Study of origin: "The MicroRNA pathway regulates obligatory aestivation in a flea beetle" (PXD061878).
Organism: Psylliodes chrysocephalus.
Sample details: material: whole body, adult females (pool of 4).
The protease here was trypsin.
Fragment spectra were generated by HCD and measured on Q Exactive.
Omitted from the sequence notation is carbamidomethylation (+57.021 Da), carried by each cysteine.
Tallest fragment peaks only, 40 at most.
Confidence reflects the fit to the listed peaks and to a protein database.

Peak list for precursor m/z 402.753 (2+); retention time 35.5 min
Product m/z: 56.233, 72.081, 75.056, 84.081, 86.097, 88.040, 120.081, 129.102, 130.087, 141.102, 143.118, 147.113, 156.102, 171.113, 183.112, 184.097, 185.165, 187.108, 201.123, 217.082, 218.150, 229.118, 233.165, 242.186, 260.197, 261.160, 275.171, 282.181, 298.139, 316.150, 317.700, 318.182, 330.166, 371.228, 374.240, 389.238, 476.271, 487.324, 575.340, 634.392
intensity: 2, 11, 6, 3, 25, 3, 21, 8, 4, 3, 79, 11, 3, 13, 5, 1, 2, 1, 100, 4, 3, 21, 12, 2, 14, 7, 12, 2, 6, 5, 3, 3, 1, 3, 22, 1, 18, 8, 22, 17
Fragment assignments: [(201.123, "y2-17"), (143.118, "a2"), (86.097, "L/I immonium"), (374.240, "y4"), (120.081, "F immonium"), (634.392, "y6"), (171.113, "b2"), (275.171, "y3"), (233.165, "int(IF-28)"), (72.081, "V immonium"), (147.113, "y1"), (129.102, "y1-18"), (487.324, "y5"), (261.160, "int(IF)"), (130.087, "y1-17"), (84.081, "K-17 immonium"), (218.150, "y2"), (317.700, "y6^2+"), (318.182, "b3")]
Sequence: GIFIVGAK (prob. 0.99)
Mods: none; Calculated mass: 803.4905 Da; From protein: Mitochondrial 3-ketoacyl-coa thiolase (PSYICH_LOCUS5255, A0A9P0CQI2); Measured neutral mass: 803.491 Da; Residues the ladder does not order: G1-I2